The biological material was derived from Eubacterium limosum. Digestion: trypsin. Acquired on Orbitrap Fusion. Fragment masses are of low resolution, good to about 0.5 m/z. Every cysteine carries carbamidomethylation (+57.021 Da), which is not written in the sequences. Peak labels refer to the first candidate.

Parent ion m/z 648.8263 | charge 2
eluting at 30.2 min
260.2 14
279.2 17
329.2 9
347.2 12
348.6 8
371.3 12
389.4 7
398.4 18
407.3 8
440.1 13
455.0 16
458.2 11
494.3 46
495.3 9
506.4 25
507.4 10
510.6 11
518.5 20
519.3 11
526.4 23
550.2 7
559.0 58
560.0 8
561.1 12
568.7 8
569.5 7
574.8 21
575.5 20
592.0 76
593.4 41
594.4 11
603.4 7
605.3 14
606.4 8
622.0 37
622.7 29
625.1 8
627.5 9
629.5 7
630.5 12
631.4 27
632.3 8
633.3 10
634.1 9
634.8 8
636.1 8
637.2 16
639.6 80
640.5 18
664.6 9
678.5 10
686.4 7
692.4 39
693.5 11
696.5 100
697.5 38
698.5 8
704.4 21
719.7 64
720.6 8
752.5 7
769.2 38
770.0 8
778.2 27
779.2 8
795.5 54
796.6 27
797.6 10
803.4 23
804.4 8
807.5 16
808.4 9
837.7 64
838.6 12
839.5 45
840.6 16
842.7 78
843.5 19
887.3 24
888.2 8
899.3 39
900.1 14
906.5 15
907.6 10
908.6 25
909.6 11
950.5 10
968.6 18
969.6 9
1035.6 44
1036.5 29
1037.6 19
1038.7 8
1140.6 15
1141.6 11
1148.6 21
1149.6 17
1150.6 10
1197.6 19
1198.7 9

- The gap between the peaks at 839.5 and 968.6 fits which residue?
  The difference is 129.1, which corresponds to glutamate (E), residue mass 129.0.

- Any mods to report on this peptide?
  Nope.

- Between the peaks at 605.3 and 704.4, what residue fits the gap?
  The two peaks differ by 99.1; this matches valine (V), residue mass 99.1.

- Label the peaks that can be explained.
  347.2 (y3 +AEK), 494.3 (y4 +F), 593.4 (y5 +V), 692.4 (y6 +V), 839.5 (y7 +F), 968.6 (y8 +E), 1140.6 (y10 +GD), 1197.6 (y11 +G), 329.2 (b4), 458.2 (b5 +E), 605.3 (b6 +F), 704.4 (b7 +V), 803.4 (b8 +V), 950.5 (b9 +F), 440.1 (b5-H2O), 686.4 (b7-H2O), 639.6 (prec-H2O²⁺), 495.3 (y4 isotope), 594.4 (y5 isotope), 693.5 (y6 isotope), 804.4 (b8 isotope), 840.6 (y7 isotope), 969.6 (y8 isotope), 1141.6 (y10 isotope), 1198.7 (y11 isotope)

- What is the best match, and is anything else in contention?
  VGGDEFVVFAEK
Reliability: confident

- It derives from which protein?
  Diguanylate cyclase (PTZ04_02910, A0ABT5UJW5), residues 241 to 252 (other genes whose proteins hold it: 1).

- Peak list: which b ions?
  b4, b5, b6, b7, b8 and b9.

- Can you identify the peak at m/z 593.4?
  The peak at m/z 593.4 is y5: the last 5 residues (VFAEK), charge 1+.

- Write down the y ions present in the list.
  y3, y4, y5, y6, y7, y8, y10 and y11.